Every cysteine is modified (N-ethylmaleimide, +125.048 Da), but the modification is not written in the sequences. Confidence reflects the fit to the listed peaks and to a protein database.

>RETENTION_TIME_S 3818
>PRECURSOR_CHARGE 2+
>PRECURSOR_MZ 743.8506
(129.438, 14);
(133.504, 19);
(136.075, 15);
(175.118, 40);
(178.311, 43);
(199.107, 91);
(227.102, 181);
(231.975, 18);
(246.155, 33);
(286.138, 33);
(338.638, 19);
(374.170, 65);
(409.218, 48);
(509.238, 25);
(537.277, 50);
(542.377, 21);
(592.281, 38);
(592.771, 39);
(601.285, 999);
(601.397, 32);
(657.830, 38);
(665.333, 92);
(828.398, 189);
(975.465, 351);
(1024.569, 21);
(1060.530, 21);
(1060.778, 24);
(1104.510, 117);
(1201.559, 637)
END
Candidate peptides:
- DGLPEFYQQYAR	very high, 99%
PTMs: none; Formula: C68H95N17O21; Matched intensity: 92%; Backbone bonds with an ion: 10 of 11
Annotated peaks: imm. Y at 136.075 | y1 at 175.118 | int PE-CO at 199.107 | int PE at 227.102 | y2 at 246.155 | b3 at 286.138 | int PEF at 374.170 | y3 at 409.218 | y4 at 537.277 | y9-H2O^2 at 592.281 | y9-NH3^2 at 592.771 | y9^2 at 601.285 | y10^2 at 657.830 | y5 at 665.333 | y6 at 828.398 | y7 at 975.465 | y8 at 1104.510 | y9 at 1201.559

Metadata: The study's record names Yarrowia lipolytica and Rhodotorula toruloides. Sample details: strain: IFO0880; material: cells; method: label-free data-dependent acquisition, Orbitrap Fusion Lumos. Digest: trypsin. For these spectra the fragmentation method was HCD.